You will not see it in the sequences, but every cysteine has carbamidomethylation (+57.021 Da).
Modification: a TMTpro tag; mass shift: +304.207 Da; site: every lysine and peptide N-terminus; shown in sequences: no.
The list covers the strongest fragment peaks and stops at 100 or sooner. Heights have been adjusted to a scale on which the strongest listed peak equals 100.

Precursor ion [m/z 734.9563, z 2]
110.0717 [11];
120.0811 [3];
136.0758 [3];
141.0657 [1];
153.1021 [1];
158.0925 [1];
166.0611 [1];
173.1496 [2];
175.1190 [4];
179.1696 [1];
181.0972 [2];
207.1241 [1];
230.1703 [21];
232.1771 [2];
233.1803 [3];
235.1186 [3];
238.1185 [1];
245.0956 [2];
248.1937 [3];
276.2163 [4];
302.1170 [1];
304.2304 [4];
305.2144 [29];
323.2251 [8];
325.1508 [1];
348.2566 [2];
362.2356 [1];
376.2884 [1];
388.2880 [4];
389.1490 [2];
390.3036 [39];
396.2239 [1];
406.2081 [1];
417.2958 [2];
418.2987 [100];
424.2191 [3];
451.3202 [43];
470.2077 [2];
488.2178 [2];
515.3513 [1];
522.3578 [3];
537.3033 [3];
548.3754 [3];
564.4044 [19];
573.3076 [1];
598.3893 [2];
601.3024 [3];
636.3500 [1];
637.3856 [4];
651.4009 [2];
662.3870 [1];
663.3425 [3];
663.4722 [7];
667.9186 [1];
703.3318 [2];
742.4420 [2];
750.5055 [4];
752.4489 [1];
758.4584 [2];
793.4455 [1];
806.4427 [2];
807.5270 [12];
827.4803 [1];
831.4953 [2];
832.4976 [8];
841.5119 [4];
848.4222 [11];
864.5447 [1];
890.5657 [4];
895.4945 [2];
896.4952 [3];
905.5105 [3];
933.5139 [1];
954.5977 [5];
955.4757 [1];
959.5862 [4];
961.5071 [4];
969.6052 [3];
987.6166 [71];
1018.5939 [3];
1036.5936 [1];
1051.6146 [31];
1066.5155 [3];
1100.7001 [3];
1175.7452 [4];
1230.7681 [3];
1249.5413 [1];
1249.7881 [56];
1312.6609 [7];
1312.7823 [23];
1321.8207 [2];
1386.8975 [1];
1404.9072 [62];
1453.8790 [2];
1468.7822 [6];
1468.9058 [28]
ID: IPM[Oxidation]GSVIK
Match confidence: 80%
Close rivals: LPM[Oxidation]GSVIK [15%]
The I/L forms fit the peaks equally well.
Precursor neutral mass: 1467.898 Da
Peak annotations for the leading candidate: int. PM[Oxidation]G 302.12, cleaved tag 305.21, int. PM[Oxidation]GS 389.15, a1 390.30, b1 418.30, y1 451.32, int. PM[Oxidation]GSV 488.22, b2 515.35, y2 564.40, b3-CH4SO 598.39, int. PM[Oxidation]GSVI 601.30, b3 662.39, y3 663.47, b5-CH4SO 742.44, y4 750.51, b5 806.44, y5 807.53, b6-CH4SO 841.51, y6-CH4SO 890.57, b6 905.51, b7-CH4SO 954.60, y7-CH4SO 987.62, b7 1018.59, y7 1051.61, precursor 1468.91

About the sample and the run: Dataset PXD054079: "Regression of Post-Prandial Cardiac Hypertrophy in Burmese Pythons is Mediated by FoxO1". Source species: Python bivittatus. Conditions of this sample: material: heart ventricle tissue; mixed: pooled feeding timepoints (TMT multiplex). The peptides come from proteins digested with trypsin. The instrument used was Q Exactive HF-X. Peaks come from MaxQuant's processed lists, in which most multiply charged fragments are given as 1+.